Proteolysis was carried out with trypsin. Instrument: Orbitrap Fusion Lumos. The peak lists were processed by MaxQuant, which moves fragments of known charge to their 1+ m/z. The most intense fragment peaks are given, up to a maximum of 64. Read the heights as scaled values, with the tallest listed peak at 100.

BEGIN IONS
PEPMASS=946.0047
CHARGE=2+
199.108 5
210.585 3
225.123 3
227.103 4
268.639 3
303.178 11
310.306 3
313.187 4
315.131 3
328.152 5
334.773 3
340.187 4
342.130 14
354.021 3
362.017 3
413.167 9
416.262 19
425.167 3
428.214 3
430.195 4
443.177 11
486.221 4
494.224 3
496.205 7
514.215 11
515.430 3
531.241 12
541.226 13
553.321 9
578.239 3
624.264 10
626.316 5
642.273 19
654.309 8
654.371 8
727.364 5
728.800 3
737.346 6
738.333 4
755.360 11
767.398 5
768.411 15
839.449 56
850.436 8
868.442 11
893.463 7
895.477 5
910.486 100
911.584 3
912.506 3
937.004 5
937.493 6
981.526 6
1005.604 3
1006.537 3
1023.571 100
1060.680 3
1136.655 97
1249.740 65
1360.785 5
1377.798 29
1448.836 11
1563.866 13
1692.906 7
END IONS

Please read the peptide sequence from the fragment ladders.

Precursor: m/z 946.0047; charge: 2+; neutral mass: 1889.995 Da.

From the C-terminus, the y series, with water plus one proton (19.018) as its origin:
y(n) 303.178: +284.160 = perhaps Q + R (order unknown)
y(n) 416.262: +113.084 = L/I
y(n) 553.321: +137.059 = H
y(n) 654.371: +101.050 = T
y(n) 768.411: +114.040 = N
y(n) 839.449: +71.038 = A
y(n) 910.486: +71.037 = A
y(n) 1023.571: +113.085 = L/I
y(n) 1136.655: +113.084 = L/I
y(n) 1249.740: +113.085 = L/I
y(n) 1377.798: +128.058 = Q
y(n) 1448.836: +71.038 = A
y(n) 1563.866: +115.030 = D
y(n) 1692.906: +129.040 = E
Step from the final y ion to the whole peptide (MH+): 198.10 = perhaps P + T (order unknown)

Take a proton (1.007) as the start and read the b series from the N-terminus:
b2 199.108: +198.101 = perhaps P + T (order unknown)
b3 328.152: +129.044 = E
b4 443.177: +115.025 = D
b5 514.215: +71.038 = A
b6 642.273: +128.058 = Q
b7 755.360: +113.087 = L/I
b8 868.442: +113.082 = L/I
b9 981.526: +113.084 = L/I

The steps fix [198.101 Da]EDAQLLLAANTHL[284.160 Da], where a mass stands for residues that they leave open. Each L may be isoleucine.

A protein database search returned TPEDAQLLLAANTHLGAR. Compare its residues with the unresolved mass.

198.101 = TP (calculated 198.100)
284.160 = GAR (calculated 284.160)
Its calculated mass is 1889.996 Da, and the precursor gives 1889.995.

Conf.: 0.99
Peak annotations:
199.108,b2
227.103,internal-PE
303.178,y3
313.187,internal-AQL
315.131,internal-DAQ
328.152,b3
342.130,internal-PED
413.167,internal-PEDA
416.262,y4
425.167,b4-H2O
428.214,internal-DAQL
443.177,b4
486.221,a5
496.205,b5-H2O
514.215,b5
541.226,internal-PEDAQ
553.321,y5
624.264,b6-H2O
642.273,b6
654.309,internal-PEDAQL
654.371,y6
727.364,a7
737.346,b7-H2O
738.333,b7-NH3
755.360,b7
768.411,y7
839.449,y8
850.436,b8-H2O
868.442,b8
893.463,y9-NH3
895.477,y17^2
910.486,y9
937.004,prec-H2O^2
937.493,prec-NH3^2
981.526,b9
1006.537,y10-NH3
1023.571,y10
1136.655,y11
1249.740,y12
1377.798,y13
1448.836,y14
1563.866,y15
1692.906,y16